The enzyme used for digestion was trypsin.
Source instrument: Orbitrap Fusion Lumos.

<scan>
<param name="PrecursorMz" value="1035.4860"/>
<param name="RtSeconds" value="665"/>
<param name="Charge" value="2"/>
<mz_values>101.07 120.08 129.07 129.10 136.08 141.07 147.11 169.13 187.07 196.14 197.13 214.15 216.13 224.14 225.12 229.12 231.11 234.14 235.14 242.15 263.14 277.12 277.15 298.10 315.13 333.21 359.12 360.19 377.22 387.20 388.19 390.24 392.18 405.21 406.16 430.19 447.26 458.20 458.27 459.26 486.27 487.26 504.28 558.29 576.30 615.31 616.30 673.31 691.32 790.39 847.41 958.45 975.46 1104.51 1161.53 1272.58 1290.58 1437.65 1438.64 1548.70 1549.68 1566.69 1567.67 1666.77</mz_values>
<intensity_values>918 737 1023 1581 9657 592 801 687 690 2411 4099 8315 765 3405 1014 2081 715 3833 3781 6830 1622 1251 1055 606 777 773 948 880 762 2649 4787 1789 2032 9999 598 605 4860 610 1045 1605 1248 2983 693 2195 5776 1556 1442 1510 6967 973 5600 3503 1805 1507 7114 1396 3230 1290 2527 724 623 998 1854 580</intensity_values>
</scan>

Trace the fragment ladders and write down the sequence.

The precursor at m/z 1035.4860, charge 2+, has a neutral mass of 2068.957 Da.

We read the y series from the C-terminus, starting from water plus a proton (19.018):
y1 147.11: +128.09 = K
y2 234.14: +87.03 = S
y3 333.21: +99.07 = V
y4 390.24: +57.03 = G
y5 447.26: +57.02 = G
y6 576.30: +129.04 = E
y7 691.32: +115.02 = D
y8 790.39: +99.07 = V
y9 847.41: +57.02 = G
y10 975.46: +128.05 = Q
y11 1104.51: +129.05 = E
y12 1161.53: +57.02 = G
y13 1290.58: +129.05 = E
y14 1437.65: +147.07 = F
y15 1566.69: +129.04 = E
Subtract the last y ion from the whole peptide (MH+): 503.27 = an unassigned stretch

Here is the b series, read from the N-terminus and starting from a proton (1.007):
b2 242.15: +241.14 = possibly L/I + Q
b3 405.21: +163.06 = Y
b4 504.28: +99.07 = V

Partial sequence: <gap 241.14>YVEFEGEQGVDEGGVSK.

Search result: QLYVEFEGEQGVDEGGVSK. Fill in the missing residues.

- QL: calculated 241.143, observed 241.14
Peptide mass: 2068.959 Da (calculated).

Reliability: 0.99
Ions assigned:
* 101.07 = a1+
* 120.08 = imm. F
* 129.10 = y1-H2O+
* 136.08 = imm. Y
* 147.11 = y1+
* 187.07 = internal EG
* 214.15 = a2+
* 216.13 = y2-H2O+
* 224.14 = b2-H2O+
* 225.12 = b2-NH3+
* 229.12 = internal VE
* 234.14 = y2+
* 235.14 = internal YV-CO
* 242.15 = b2+
* 263.14 = internal YV
* 277.12 = internal EF
* 277.15 = internal LY
* 315.13 = internal GEQ
* 333.21 = y3+
* 359.12 = internal DEGG
* 377.22 = a3+
* 387.20 = b3-H2O+
* 388.19 = b3-NH3+
* 390.24 = y4+
* 392.18 = internal YVE
* 405.21 = b3+
* 406.16 = internal EFE
* 447.26 = y5+
* 486.27 = b4-H2O+
* 487.26 = b4-NH3+
* 504.28 = b4+
* 558.29 = y6-H2O+
* 576.30 = y6+
* 615.31 = b5-H2O+
* 616.30 = b5-NH3+
* 673.31 = y7-H2O+
* 691.32 = y7+
* 790.39 = y8+
* 847.41 = y9+
* 958.45 = y10-NH3+
* 975.46 = y10+
* 1104.51 = y11+
* 1161.53 = y12+
* 1272.58 = y13-H2O+
* 1290.58 = y13+
* 1437.65 = y14+
* 1548.70 = y15-H2O+
* 1549.68 = y15-NH3+
* 1566.69 = y15+